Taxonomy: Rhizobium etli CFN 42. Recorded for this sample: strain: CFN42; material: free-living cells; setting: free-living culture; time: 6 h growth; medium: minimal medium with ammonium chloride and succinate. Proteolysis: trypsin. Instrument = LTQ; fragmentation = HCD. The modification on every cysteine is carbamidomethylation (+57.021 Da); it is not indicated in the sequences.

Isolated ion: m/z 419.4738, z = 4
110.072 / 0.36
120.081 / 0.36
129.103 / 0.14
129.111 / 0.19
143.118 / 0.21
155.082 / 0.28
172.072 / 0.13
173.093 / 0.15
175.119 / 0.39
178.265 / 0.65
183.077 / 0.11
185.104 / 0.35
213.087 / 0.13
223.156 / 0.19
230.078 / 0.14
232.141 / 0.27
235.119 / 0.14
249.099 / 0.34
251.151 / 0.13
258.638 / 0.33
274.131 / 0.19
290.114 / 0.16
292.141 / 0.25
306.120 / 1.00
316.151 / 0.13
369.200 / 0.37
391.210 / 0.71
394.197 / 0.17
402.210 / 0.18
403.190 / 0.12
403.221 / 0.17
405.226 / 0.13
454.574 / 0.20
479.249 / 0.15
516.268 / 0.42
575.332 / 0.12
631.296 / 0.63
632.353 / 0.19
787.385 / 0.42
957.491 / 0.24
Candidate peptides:
1) EAIGPHIGIGVDFHGR - 0.99
Chemical formula: C75H115N23O21
Theoretical neutral mass: 1673.8638 Da
Mass error: +1.4 ppm
Explained intensity: 59%
Bonds covered: 9 of 15
Species: Rhizobium etli
Precursor neutral mass: 1673.866 Da
Residues whose order the peaks leave open: E1-I3, G4-P5, H6-I7, G8-I9, G10-V11
Peaks accounted for:
175.119	y1+
232.141	y2+
369.200	y3+
185.104	y3++
516.268	y4+
258.638	y4++
631.296	y5+
316.151	y5++
787.385	y7+
394.197	y7++
957.491	y9+
479.249	y9++
403.221	y11+++
454.574	y13+++
183.077	b2-H2O+
173.093	a2+
155.082	internal GP
223.156	internal HI-CO
235.119	internal PH
251.151	internal HI
292.141	internal GPH
405.226	internal IGPH
575.332	internal PHIGIG
110.072	H immonium
120.081	F immonium